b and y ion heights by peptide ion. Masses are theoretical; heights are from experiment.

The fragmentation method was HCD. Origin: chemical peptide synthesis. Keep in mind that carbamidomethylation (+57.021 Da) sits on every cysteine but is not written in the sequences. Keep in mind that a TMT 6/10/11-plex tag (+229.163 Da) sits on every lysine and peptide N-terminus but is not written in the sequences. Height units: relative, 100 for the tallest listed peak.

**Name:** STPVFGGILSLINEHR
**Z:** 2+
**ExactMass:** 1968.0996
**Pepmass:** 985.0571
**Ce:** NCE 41
175.12: 78.0 <y1>
312.18: 78.0 <y2>
317.20: 100.0 <b1>
418.25: 84.0 <b2>
441.22: 9.0 <y3>
555.26: 14.0 <y4>
614.37: 34.0 <b4>
668.35: 6.0 <y5>
761.44: 15.0 <b5>
781.43: 6.0 <y6>
818.46: 7.0 <b6>
868.46: 18.0 <y7>
875.48: 35.0 <b7>
981.55: 14.0 <y8>
988.57: 15.0 <b8>
1094.63: 4.0 <y9>
1101.65: 7.0 <b9>
1151.65: 6.0 <y10>
1188.68: 10.0 <b10>
1208.67: 17.0 <y11>
1355.74: 12.0 <y12>
1551.86: 12.0 <y14>
END

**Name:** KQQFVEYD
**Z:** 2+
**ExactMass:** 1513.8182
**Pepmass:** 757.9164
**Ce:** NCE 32
134.04: 2.0 <y1>
297.11: 7.0 <y2>
495.81: 54.0 <b4(2+)>
545.34: 48.0 <b5(2+)>
587.43: 5.0 <b1>
609.87: 100.0 <b6(2+)>
691.40: 21.0 <b7(2+)>
715.49: 2.0 <b2>
843.55: 4.0 <b3>
990.61: 5.0 <b4>
1089.68: 4.0 <b5>
1218.72: 3.0 <b6>
END

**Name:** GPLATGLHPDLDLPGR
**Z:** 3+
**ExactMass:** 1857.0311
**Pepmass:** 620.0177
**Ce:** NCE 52
175.12: 50.0 <y1>
232.14: 6.0 <y2>
287.19: 56.0 <b1>
329.19: 48.0 <y3>
384.24: 15.0 <b2>
442.28: 100.0 <y4>
497.33: 88.0 <b3>
557.30: 6.0 <y5>
568.37: 62.0 <b4>
669.41: 35.0 <b5>
670.39: 23.0 <y6>
726.43: 54.0 <b6>
785.42: 7.0 <y7>
786.43: 3.0 <y15(2+)>
839.52: 6.0 <b7>
882.47: 9.0 <y8>
END